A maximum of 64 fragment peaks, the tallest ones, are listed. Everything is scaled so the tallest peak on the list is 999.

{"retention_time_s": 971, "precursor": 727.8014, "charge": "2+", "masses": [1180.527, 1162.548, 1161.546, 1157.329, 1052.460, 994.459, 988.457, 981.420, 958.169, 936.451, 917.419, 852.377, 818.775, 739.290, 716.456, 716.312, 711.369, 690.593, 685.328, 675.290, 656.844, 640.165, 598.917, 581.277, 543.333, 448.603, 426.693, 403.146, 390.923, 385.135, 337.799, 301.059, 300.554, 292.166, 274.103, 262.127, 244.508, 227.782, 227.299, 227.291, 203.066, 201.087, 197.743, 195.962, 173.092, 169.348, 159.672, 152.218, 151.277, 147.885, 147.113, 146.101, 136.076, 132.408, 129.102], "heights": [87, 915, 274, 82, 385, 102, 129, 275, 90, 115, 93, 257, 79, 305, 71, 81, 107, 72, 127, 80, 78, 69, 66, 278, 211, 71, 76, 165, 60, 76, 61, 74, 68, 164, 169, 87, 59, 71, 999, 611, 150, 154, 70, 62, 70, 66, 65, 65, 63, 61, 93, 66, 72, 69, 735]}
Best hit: SDAEAEIDM[+15.9949]ENSK (0.99)
Molecular formula: C56H91N15O28S | Intensity explained: 34% | Bonds covered: 7 of 12 | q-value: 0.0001 | Taxon: Homo sapiens | Observed mass: 1453.588 Da
Assigned peaks:
147.113 → y1 +K
739.290 → y6
852.377 → y7 +I
426.693 → y7++
981.420 → y8 +E
1052.460 → y9 +A
203.066 → b2 +SD
274.103 → b3 +A
403.146 → b4 +E
716.312 → b7 +AEI
129.102 → y1-H2O
675.290 → y6-CH4SO
917.419 → y8-CH4SO
988.457 → y9-CH4SO
385.135 → b4-H2O

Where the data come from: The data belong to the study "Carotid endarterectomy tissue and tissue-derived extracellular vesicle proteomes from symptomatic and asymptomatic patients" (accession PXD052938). The analysed material came from Homo sapiens. Enzyme used for proteolysis: trypsin. Note that the data were acquired on Orbitrap Exploris 480 with HCD fragmentation.